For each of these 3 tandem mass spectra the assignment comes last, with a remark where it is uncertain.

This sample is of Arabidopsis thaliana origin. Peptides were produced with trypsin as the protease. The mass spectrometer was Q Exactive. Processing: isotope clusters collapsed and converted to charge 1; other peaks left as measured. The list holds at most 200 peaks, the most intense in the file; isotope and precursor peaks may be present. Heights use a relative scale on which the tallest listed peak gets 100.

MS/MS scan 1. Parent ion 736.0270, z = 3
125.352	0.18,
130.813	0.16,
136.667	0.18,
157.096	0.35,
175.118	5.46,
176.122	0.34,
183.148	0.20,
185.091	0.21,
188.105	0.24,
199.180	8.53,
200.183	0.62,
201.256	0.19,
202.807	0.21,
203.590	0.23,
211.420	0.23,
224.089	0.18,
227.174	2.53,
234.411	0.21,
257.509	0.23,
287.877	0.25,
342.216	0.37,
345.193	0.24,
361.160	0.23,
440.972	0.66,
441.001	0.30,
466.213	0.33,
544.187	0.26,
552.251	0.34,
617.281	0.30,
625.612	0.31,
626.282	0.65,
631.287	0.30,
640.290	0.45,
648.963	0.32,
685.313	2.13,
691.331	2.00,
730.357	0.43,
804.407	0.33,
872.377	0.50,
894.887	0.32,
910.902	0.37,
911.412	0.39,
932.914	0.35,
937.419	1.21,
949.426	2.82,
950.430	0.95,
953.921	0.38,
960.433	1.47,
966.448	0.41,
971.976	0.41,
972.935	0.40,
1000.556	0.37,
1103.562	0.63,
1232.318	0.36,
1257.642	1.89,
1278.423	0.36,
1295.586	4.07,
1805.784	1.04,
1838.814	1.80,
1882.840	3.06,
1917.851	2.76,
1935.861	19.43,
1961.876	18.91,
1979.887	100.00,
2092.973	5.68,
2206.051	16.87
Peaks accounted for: y1+ +R = 175.118 | y7+ = 691.331 | y11+ = 1103.562 | y13+ +GP = 1257.642 | y20+ = 1882.840 | y21+ +P = 1979.887 | y22+ +L = 2092.973 | b2+ +LL = 227.174 | b10+ = 949.426 | y20-H2O++ = 932.914 | y21-H2O+ = 1961.876 | a2+ = 199.180 | precursor+ = 2206.051 | int(GV) = 157.096 | int(PS) = 185.091 | y1+ isotope = 176.122 | a2+ isotope = 200.183 | b10+ isotope = 950.430
Top hit: LLPSGGISADGPPTTLSGTGVDR and a calcium ion in place of two protons (+37.947 Da), position not fixed by the fragments, 40%

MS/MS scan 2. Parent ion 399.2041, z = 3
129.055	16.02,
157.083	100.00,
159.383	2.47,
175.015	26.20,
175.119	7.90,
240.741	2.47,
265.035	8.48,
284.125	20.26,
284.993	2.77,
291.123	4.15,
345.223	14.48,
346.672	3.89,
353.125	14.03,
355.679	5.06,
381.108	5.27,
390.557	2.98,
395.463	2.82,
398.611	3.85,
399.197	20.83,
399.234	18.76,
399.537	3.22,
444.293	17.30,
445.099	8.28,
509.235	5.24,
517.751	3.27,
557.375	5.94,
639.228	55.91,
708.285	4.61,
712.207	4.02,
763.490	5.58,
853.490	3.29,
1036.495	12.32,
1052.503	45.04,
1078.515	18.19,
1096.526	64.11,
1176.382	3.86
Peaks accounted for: y1+ +R = 175.119 | y3+ +GL = 345.223 | y4+ +V = 444.293 | y5+ +L = 557.375 | y6++ +D(ca) = 355.679 | y10+ = 1096.526 | b6+ = 639.228 | y6-H2O++ = 346.672 | y10-H2O+ = 1078.515
Top hit: VGETVDLVGLR plus a calcium ion in place of two protons (+37.947 Da), site not determined, 90%

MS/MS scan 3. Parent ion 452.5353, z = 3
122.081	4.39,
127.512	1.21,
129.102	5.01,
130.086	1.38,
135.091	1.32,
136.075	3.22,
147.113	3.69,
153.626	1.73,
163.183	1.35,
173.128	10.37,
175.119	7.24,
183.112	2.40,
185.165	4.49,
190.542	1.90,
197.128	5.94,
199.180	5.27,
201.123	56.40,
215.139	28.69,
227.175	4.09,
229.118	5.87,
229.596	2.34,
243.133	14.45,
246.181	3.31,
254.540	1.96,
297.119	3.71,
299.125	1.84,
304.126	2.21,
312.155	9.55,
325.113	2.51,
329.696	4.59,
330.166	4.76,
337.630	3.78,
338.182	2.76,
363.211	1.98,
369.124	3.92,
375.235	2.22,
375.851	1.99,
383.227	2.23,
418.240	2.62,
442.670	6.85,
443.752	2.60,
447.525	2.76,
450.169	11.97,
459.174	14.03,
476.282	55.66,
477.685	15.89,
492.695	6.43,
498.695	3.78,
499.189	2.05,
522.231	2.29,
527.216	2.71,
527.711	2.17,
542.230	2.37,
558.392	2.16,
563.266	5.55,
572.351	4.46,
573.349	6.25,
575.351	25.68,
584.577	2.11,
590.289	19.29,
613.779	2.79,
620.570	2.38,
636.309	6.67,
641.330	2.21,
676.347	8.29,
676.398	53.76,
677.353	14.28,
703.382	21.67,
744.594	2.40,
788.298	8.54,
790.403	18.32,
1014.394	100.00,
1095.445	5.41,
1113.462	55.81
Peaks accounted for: y1+ +R = 175.119 | y2+ +Y = 338.182 | y5+ +PNS = 636.309 | y7++ +E(ca)N = 459.174 | y8+ +P = 1014.394 | y9+ +V = 1113.462 | y10++ +I = 613.779 | b2+ +EI = 243.133 | y4-NH3+ = 522.231 | y7-H2O++ = 450.169 | y8-H2O++ = 498.695 | y8-NH3++ = 499.189 | y9-H2O+ = 1095.445 | a2+ = 215.139 | Y immonium = 136.075
Top hit: EIVPENPNSYR with a calcium ion in place of two protons (+37.947 Da) (unlocalised), 90%